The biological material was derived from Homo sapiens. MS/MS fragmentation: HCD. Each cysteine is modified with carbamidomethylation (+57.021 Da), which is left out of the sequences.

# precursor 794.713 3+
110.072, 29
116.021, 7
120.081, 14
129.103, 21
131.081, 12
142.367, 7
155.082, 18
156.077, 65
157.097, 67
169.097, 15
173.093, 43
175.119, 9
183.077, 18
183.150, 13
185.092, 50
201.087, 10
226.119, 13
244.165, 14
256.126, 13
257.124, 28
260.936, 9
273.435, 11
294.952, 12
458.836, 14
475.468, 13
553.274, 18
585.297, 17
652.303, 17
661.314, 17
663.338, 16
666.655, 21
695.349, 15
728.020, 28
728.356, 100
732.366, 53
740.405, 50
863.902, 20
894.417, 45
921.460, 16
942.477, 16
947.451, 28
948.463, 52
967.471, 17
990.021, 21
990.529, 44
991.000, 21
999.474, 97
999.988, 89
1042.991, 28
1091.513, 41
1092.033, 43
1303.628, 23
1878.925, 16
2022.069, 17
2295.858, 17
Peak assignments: 110.072: immonium H, 120.081: immonium F, 156.077: y1, 173.093: a2, 183.077: b2-H2O, 201.087: b2, 256.126: internal APS, 257.124: y2, 585.297: y5, 652.303: y11^2, 695.349: internal PLM(ox)IHS, 728.020: y19^3, 732.366: y6, 894.417: y15^2, 947.451: y8, 999.474: y17^2, 1042.991: y18^2, 1091.513: y19^2, 1303.628: y11
First choice: EAPSPLM(ox)IHSPQMSQFQSLTH - 85%; or EAPSPLMIHSPQM(ox)SQFQSLTH - 15%
Modifications: oxidation on M7
Molecular formula: C103H160N28O33S2
Monoisotopic mass: 2381.1144 Da
Share of listed intensity explained: 40%
Precursor neutral mass: 2381.117 Da
Order not shown by the fragments: E1-A2, P5-L6, M7-S10, P11-M13, S14-Q15, Q17-L19